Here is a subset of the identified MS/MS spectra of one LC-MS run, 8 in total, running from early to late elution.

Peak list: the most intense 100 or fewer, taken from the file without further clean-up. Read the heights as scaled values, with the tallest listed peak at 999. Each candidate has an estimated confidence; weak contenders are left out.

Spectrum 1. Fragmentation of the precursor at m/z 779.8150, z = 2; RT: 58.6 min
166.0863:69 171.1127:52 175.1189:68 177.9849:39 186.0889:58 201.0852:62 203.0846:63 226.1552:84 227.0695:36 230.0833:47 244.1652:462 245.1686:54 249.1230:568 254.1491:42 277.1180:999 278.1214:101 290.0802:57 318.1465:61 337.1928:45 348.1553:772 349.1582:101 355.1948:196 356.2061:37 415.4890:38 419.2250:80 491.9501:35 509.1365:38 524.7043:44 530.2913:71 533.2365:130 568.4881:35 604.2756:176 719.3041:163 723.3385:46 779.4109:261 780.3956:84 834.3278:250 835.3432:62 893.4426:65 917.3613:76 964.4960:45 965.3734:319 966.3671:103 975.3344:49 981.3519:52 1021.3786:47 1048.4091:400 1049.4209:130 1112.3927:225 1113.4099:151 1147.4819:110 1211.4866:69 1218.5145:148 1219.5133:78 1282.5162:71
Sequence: FEAVM[Oxidation]MDDAC[Carbamidomethyl]EPK
Match probability: 90%
Competing matches: FEAVMM[Oxidation]DDAC[Carbamidomethyl]EPK, 10%
Too few site-determining ions to place the modification firmly.
Cleavages seen: 9 of 12 | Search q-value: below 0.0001 | From protein: Leucine/isoleucine/valine transporter subunit, periplasmic-binding component of ABC superfamily (livK1, Q1LKG9) | Residues: 72-84
What each peak is for the first candidate: 171.11 internal AV, 201.09 internal EA, 226.16 y(2)-18, 244.17 y(2), 245.17 y(2) iso1, 249.12 a(2), 277.12 b(2), 278.12 b(2) iso1, 290.08 internal C[Carbamidomethyl]E, 318.15 internal AVM[Oxidation], 348.16 b(3), 349.16 b(3) iso1, 355.19 y(3)-18, 509.14 internal M[Oxidation]MDD, 533.24 y(4), 604.28 y(5), 719.30 y(6), 834.33 y(7), 965.37 y(8), 1048.41 y(9)-64, 1049.42 y(9)-64 iso1, 1112.39 y(9), 1147.48 y(10)-64, 1211.49 y(10), 1218.51 y(11)-64, 1219.51 y(11)-64 iso1, 1282.52 y(11)

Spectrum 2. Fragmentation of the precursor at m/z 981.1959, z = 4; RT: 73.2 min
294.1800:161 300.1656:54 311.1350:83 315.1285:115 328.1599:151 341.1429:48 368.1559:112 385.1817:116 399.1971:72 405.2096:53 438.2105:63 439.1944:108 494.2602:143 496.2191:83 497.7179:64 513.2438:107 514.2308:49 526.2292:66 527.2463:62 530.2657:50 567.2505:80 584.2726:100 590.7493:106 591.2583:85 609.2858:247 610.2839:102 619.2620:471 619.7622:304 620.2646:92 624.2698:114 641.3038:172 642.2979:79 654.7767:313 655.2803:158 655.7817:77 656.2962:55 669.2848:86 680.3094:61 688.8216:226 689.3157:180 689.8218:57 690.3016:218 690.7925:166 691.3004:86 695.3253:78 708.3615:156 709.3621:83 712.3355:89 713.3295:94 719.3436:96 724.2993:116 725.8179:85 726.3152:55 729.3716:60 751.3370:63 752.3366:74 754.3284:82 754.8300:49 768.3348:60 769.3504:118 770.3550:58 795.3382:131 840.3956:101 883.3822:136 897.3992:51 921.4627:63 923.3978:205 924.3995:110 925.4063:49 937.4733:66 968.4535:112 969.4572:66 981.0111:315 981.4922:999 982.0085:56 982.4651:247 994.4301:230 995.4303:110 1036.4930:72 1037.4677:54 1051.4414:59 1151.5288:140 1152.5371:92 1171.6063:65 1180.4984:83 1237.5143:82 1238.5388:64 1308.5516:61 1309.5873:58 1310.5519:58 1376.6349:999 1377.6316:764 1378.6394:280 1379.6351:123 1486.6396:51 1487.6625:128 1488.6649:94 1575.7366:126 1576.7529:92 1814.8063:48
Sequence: VYADM[Oxidation]QAQAGEGAAAGAGAAGGAQQQAQPQDDNVVDAEFK
Match probability: 90%
Competing matches: nothing close
Cleavages seen: 17 of 39 | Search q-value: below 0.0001 | From protein: Chaperone protein DnaK (dnaK, O33522) | Residues: 603-642
What each peak is: 294.18 y(2), 315.13 internal AGEG, 328.16 internal QAQ, 341.14 internal PQD, 385.18 internal QQQ, 399.20 internal QAQA, 405.21 y(3)-18, 494.26 y(4), 567.25 y(10)-18^2, 609.29 y(5), 610.28 y(5) iso1, 669.28 internal PQDDNV, 680.31 y(12)-17^2, 688.82 y(12)^2, 708.36 y(6), 709.36 y(6) iso1, 724.30 b(6), 795.34 b(7), 921.46 y(8), 923.40 b(8), 924.40 b(8) iso1, 925.41 b(8) iso2, 994.43 b(9), 995.43 b(9) iso1, 1036.49 y(9), 1051.44 b(10), 1151.53 y(10), 1152.54 y(10) iso1, 1180.50 b(11), 1237.51 b(12), 1308.55 b(13), 1376.63 y(12), 1377.63 y(12) iso1, 1378.64 y(12) iso2, 1379.64 y(12) iso3, 1487.66 y(13)-17, 1488.66 y(13)-17 iso1, 1575.74 y(14), 1576.75 y(14) iso1, 1814.81 y(16)-17

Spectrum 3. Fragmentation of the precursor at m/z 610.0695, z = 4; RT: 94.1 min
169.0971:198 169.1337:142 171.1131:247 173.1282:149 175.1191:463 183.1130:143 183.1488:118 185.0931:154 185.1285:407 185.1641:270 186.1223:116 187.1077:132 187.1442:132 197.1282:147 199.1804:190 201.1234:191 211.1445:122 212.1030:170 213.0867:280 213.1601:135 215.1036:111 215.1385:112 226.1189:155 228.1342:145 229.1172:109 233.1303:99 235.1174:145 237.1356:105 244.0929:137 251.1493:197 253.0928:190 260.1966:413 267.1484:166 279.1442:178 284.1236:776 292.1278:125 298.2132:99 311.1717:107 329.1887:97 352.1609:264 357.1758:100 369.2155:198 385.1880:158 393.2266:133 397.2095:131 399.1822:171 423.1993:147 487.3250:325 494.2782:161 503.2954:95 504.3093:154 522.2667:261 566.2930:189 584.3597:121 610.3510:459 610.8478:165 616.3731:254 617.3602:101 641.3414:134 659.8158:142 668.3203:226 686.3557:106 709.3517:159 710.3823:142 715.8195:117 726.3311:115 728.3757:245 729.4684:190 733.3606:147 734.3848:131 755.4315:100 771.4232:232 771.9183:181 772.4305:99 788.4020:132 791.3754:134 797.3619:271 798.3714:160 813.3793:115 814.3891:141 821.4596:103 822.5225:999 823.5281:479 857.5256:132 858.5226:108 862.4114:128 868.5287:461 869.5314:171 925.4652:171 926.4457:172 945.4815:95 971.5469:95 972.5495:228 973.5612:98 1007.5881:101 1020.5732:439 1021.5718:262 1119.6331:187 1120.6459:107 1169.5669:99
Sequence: AAIHM[Oxidation]QEVGIDHVYQLEGGILK
Match probability: 99%
Competing matches: nothing close
Cleavages seen: 12 of 21 | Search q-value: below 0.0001 | From protein: tRNA uridine(34) hydroxylase (trhO, Q1LQD7) | Residues: 191-212
What each peak is: 187.14 y(3)^2, 228.13 internal GGI, 244.09 internal EGG, 260.20 y(2), 352.16 internal DHV, 357.18 internal QEV, 393.23 b(4), 399.18 b(7)^2, 423.20 internal GIDH, 487.33 y(5), 616.37 y(6), 659.82 b(12)^2, 668.32 b(6), 686.36 y(12)^2, 709.35 b(13)^2, 733.36 b(7)-64, 734.38 y(13)-17^2, 771.42 y(14)^2, 771.92 y(14)^2 iso1, 797.36 b(7), 798.37 b(7) iso1, 857.53 y(8), 858.52 y(8) iso1, 1020.57 y(9), 1021.57 y(9) iso1, 1119.63 y(10), 1120.65 y(10) iso1

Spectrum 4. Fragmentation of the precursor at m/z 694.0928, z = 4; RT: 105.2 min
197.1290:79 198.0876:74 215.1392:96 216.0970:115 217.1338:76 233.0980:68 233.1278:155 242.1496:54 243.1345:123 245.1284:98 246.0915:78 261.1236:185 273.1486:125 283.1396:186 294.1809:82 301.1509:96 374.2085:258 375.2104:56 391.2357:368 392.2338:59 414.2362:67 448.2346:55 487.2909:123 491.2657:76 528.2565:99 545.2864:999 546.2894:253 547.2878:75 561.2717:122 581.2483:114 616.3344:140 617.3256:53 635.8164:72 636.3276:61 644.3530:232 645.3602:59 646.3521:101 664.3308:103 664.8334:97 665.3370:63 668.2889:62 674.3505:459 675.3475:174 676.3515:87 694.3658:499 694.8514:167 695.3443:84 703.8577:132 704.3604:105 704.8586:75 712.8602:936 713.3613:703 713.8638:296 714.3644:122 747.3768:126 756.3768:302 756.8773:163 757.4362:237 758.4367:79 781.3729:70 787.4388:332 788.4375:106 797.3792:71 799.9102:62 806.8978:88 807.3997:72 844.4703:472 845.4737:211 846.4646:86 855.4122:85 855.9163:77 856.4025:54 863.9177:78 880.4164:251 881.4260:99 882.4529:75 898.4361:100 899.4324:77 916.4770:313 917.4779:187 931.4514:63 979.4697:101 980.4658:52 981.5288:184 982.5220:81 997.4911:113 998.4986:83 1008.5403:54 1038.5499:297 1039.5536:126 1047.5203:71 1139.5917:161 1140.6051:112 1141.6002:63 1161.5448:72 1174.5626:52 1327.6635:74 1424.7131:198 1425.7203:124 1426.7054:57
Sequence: DGKPYLLEMNTSPGMTGHSLVPMAAR
Match probability: 99%
Competing matches: nothing close
Cleavages seen: 20 of 25 | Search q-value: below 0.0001 | From protein: D-alanine--D-alanine ligase (ddl, Q1LIM8) | Residues: 272-297
What each peak is: 197.13 internal VP, 198.09 internal NT-18, 215.14 internal LE-28, 216.10 internal NT, 233.13 internal PY-28, 243.13 internal LE, 246.09 internal MN, 261.12 internal PY, 273.15 y(5)^2, 283.14 b(3)-18, 301.15 b(3), 374.21 internal PYL, 375.21 internal PYL iso1, 448.23 y(4), 487.29 internal PYLL, 491.27 y(9)^2, 528.26 y(5)-17, 545.29 y(5), 546.29 y(5) iso1, 547.29 y(5) iso2, 561.27 b(5), 581.25 internal PGMTGH, 616.33 internal PYLLE, 635.82 y(12)^2, 644.35 y(6), 645.36 y(6) iso1, 646.35 a(6), 664.33 y(13)^2, 664.83 y(13)^2 iso1, 665.34 y(25)^4, 674.35 b(6), 675.35 b(6) iso1, 676.35 b(6) iso2, 703.86 y(14)-18^2, 704.36 y(14)-18^2 iso1, 704.86 y(14)-18^2 iso2, 712.86 y(14)^2, 713.36 y(14)^2 iso1, 713.86 y(14)^2 iso2, 714.36 y(14)^2 iso3, 747.38 y(15)-18^2, 756.38 y(15)^2, 756.88 y(15)^2 iso1, 757.44 y(7), 758.44 y(7) iso1, 787.44 b(7), 788.44 b(7) iso1, 806.90 y(16)^2, 807.40 y(16)^2 iso1, 844.47 y(8), 845.47 y(8) iso1, 855.41 y(17)-17^2, 855.92 y(17)-17^2 iso1, 863.92 y(17)^2, 916.48 b(8), 917.48 b(8) iso1, 981.53 y(9), 1038.55 y(10), 1039.55 y(10) iso1, 1047.52 b(9), 1139.59 y(11), 1140.61 y(11) iso1, 1141.60 y(11) iso2, 1161.54 b(10), 1327.66 y(13), 1424.71 y(14), 1425.72 y(14) iso1

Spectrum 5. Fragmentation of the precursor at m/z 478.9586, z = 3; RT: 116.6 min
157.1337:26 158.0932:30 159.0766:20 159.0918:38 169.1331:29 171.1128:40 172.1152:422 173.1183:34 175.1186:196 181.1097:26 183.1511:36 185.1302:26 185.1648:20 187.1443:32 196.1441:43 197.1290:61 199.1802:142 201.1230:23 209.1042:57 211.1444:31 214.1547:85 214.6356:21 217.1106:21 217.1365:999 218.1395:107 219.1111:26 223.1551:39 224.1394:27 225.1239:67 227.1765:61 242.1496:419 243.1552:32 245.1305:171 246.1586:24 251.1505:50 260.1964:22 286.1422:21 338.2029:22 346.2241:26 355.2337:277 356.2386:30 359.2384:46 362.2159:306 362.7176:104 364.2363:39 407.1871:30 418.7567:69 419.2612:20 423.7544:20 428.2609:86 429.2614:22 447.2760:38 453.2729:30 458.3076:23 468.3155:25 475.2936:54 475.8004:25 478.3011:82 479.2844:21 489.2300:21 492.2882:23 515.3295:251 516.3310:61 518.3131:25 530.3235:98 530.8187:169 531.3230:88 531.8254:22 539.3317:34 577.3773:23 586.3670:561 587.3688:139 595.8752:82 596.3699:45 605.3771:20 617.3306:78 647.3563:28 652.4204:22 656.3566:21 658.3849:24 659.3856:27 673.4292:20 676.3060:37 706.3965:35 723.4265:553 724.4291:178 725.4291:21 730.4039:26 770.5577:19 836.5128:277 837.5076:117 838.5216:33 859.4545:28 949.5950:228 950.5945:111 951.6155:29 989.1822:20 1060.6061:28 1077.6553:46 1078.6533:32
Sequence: MLLQLLHAGVLAR
Match probability: 99%
Competing matches: nothing close
Cleavages seen: 12 of 12 | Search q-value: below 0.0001 | From protein: L,D-carboxypeptidase A (ldcA, Q1LN19) | Residues: 216-228
What each peak is: 157.13 internal LA-28, 158.09 y(1)-17, 175.12 y(1), 181.11 internal HA-28, 185.13 internal LA, 199.18 internal LL-28, 209.10 internal HA, 214.15 internal LQ-28, 217.14 a(2), 218.14 a(2) iso1, 223.16 internal LH-28, 227.18 internal LL, 242.15 internal LQ, 243.16 internal LQ iso1, 245.13 b(2), 246.16 y(2), 251.15 internal LH, 355.23 internal LLQ, 356.24 internal LLQ iso1, 359.24 y(3), 362.22 y(7)^2, 362.72 y(7)^2 iso1, 364.24 internal LLH, 418.76 y(8)^2, 419.26 y(8)^2 iso1, 458.31 y(4), 468.32 internal LLQL, 475.29 y(9)^2, 515.33 y(5), 516.33 y(5) iso1, 530.82 y(10)-17^2, 531.32 y(10)-17^2 iso1, 531.83 y(10)-17^2 iso2, 539.33 y(10)^2, 586.37 y(6), 587.37 y(6) iso1, 595.88 y(11)^2, 652.42 y(12)^2, 706.40 y(7)-17, 723.43 y(7), 724.43 y(7) iso1, 725.43 y(7) iso2, 836.51 y(8), 949.60 y(9), 950.59 y(9) iso1, 1060.61 y(10)-17, 1077.66 y(10), 1078.65 y(10) iso1

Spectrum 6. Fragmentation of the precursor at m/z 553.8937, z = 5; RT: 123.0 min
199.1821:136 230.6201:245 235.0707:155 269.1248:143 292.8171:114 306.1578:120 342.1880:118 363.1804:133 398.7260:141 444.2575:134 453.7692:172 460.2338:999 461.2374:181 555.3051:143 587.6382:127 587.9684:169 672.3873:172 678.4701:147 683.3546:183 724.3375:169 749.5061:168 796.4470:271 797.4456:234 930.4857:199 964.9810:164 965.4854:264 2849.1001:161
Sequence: FREHILPDQIHM[Oxidation]LNVSFLVPGMR
Match probability: 90%
Competing matches: nothing close
Cleavages seen: 8 of 22 | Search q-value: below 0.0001 | From protein: Carbohydrate kinase, PfkB family (Rmet_3069, Q1LIT5) | Residues: 21-43
What each peak is: 230.62 y(4)^2, 306.16 y(2), 342.19 b(5)^2, 363.18 y(3), 398.73 b(6)^2, 460.23 y(4), 461.24 y(4) iso1, 587.64 b(14)^3, 587.97 b(14)^3 iso1, 672.39 y(6), 683.35 b(5), 796.45 b(6), 797.45 b(6) iso1, 930.49 b(15)^2, 964.98 b(16)-18^2, 965.49 b(16)-17^2

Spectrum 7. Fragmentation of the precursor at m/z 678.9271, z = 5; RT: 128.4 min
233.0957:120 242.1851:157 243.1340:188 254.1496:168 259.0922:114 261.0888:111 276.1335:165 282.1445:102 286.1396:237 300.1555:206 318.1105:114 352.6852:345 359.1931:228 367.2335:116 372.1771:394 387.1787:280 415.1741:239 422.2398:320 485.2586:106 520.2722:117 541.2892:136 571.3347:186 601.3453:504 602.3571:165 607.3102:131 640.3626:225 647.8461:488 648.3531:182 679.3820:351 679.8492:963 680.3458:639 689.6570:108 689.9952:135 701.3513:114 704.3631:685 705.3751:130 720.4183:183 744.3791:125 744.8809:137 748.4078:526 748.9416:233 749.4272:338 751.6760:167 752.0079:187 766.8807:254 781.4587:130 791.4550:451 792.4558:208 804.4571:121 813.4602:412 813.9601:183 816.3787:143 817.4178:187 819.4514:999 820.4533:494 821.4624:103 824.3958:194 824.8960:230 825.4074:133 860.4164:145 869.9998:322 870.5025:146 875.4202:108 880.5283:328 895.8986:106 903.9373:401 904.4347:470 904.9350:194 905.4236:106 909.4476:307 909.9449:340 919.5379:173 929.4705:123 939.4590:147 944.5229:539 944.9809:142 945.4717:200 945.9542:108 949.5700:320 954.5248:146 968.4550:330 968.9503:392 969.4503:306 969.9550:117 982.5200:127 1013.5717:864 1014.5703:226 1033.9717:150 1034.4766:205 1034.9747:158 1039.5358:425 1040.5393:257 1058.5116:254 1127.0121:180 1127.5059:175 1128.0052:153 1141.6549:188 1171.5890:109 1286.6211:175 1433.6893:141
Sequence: RPLSFFAYGVGEMEGFDRPGTHSAMLDGFAK
Match probability: 99%
Competing matches: nothing close
Cleavages seen: 14 of 30 | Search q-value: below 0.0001 | From protein: DNA ligase (ligA, Q1LNG5) | Residues: 266-296
What each peak is: 276.13 internal GFA, 286.14 internal VGE, 318.11 internal GEM, 422.24 y(4), 520.27 b(9)^2, 601.35 b(5), 689.66 y(19)^3, 690.00 y(19)^3 iso1, 720.42 a(6), 744.38 y(14)^2, 744.88 y(14)^2 iso1, 748.41 b(6), 751.68 y(21)^3, 752.01 y(21)^3 iso1, 791.46 a(7), 792.46 a(7) iso1, 819.45 b(7), 820.45 b(7) iso1, 821.46 b(7) iso2, 875.42 y(16)^2, 903.94 y(17)^2, 904.43 y(17)^2 iso1, 904.94 y(17)^2 iso2, 939.46 y(9), 954.52 a(8), 968.46 y(18)^2, 968.95 y(18)^2 iso1, 969.45 y(18)^2 iso2, 969.96 y(18)^2 iso3, 982.52 b(8), 1033.97 y(19)^2, 1034.48 y(19)^2 iso1, 1034.97 y(19)^2 iso2, 1039.54 b(9), 1040.54 b(9) iso1, 1058.51 b(29)^3, 1127.01 y(21)^2, 1127.51 y(21)^2 iso1, 1128.01 y(21)^2 iso2

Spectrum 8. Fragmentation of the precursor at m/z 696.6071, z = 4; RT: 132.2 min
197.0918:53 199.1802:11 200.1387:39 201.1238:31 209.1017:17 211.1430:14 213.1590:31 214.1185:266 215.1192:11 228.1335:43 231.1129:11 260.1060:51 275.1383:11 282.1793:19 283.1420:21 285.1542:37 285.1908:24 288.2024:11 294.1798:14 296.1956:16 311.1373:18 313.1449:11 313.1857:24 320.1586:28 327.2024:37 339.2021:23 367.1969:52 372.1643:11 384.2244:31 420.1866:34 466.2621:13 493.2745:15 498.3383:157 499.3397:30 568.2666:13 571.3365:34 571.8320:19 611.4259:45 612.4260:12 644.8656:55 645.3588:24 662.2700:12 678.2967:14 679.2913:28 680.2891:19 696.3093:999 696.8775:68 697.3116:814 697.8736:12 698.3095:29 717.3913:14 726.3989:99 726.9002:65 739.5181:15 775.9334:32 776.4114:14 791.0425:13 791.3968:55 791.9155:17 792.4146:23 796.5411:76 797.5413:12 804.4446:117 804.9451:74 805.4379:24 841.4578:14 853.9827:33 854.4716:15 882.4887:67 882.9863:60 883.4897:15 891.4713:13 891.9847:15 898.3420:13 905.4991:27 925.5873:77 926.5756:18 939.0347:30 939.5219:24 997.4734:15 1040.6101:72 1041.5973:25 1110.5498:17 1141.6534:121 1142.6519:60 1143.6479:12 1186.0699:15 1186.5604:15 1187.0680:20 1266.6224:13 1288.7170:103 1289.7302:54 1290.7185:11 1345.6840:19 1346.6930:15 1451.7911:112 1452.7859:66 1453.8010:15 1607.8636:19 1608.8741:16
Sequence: IVTVPSGHAMMGEKPDEVLDALAGFAK
Match probability: 90%
Competing matches: nothing close
Cleavages seen: 7 of 26 | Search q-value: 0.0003 | From protein: Alpha/beta hydrolase fold:Thioesterase (Rmet_1133, Q1LPA7) | Residues: 242-268
What each peak is: 200.14 y(2)-18, 201.12 y(2)-17, 213.16 b(2), 296.20 b(3)-18, 339.20 y(7)^2, 493.27 y(5), 791.04 y(23)^3, 792.41 y(8), 905.50 y(9), 1186.07 y(23)^2, 1345.68 y(13), 1346.69 y(13) iso1
Probably mixed in: VNLGVGVYFTDEGKIPLLR [z=3] - 214.12 b(2), 288.20 y(2), 327.20 b(3), 384.22 b(4), 498.34 y(4), 739.52 y(6), 1141.65 y(10), 1288.72 y(11), 1607.86 y(14)

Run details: The sample was prepared from Cupriavidus metallidurans CH34. Experimental condition: medium: Tris-buffered mineral salt medium with sodium gluconate. Cleavage enzyme: trypsin. Spectra were recorded on Orbitrap Exploris 480 using HCD fragmentation.